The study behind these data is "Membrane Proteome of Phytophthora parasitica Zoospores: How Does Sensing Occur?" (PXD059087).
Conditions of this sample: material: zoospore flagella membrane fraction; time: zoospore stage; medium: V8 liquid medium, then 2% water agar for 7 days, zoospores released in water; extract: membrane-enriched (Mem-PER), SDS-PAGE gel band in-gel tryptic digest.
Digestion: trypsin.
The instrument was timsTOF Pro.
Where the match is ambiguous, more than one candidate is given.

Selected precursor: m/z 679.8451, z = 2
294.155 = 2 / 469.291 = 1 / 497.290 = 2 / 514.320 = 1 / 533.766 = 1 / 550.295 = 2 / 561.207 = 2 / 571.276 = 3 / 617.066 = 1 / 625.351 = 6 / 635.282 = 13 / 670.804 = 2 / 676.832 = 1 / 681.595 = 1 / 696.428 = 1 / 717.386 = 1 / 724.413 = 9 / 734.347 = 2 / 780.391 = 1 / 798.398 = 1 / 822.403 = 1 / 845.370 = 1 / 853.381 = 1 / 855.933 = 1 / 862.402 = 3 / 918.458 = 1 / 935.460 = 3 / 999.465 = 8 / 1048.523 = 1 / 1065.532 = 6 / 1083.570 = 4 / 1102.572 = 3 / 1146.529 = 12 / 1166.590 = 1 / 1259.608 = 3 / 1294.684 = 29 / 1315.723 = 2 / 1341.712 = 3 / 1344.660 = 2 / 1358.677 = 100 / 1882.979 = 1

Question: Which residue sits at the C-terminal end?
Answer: Lysine, written K.

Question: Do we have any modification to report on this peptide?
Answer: Yes (oxidation on M10).

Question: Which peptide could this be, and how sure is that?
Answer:
* VIFHQVPEDM[Oxidation]K (0.99)

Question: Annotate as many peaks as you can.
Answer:
- 294.155: y2
- 469.291: a4
- 497.290: b4
- 571.276: y5-CH4SO
- 625.351: b5
- 635.282: y5
- 696.428: a6
- 724.413: b6
- 734.347: y6
- 798.398: y7-CH4SO
- 845.370: y7-NH3
- 862.402: y7
- 935.460: y8-CH4SO
- 999.465: y8
- 1048.523: b9-NH3
- 1065.532: b9
- 1146.529: y9
- 1259.608: y10
- 1358.677: precursor